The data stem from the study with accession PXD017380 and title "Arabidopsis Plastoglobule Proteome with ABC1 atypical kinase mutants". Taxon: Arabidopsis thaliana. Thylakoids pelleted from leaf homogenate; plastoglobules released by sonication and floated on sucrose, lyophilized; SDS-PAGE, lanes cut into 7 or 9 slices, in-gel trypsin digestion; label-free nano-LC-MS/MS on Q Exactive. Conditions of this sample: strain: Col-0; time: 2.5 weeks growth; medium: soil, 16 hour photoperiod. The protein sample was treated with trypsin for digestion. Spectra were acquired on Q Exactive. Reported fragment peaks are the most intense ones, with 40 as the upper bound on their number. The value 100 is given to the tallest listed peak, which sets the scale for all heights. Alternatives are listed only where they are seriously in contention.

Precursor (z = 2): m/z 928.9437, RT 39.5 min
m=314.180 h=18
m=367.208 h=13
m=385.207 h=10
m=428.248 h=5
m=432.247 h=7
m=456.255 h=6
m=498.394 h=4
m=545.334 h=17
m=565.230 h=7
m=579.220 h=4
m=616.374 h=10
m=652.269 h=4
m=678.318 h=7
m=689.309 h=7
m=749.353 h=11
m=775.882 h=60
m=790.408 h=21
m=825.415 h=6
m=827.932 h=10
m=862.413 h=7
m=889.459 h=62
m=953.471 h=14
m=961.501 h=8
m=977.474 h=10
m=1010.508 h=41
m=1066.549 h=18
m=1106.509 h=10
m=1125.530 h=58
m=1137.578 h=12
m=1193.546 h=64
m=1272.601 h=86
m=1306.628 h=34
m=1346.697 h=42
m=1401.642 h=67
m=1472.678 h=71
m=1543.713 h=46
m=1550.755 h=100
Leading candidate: ELAAAEFDGYC[+71.0371]AGELVK
P(correct): 90%
Other contenders: -
Modifications: propionamide on C11; Molecular formula: C82H125N19O28S; Intensity explained: 45%; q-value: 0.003; From protein: Nucleoid-associated protein At2g24020, chloroplastic (STIC2, O82230); Position in protein: 99-115; Neutral mass: 1855.873 Da
Explained peaks: 545.334 = y5, 616.374 = y6, 790.408 = y7, 953.471 = y8, 1010.508 = y9, 1125.530 = y10, 1272.601 = y11, 1401.642 = y12, 1472.678 = y13, 1543.713 = y14, 385.207 = b4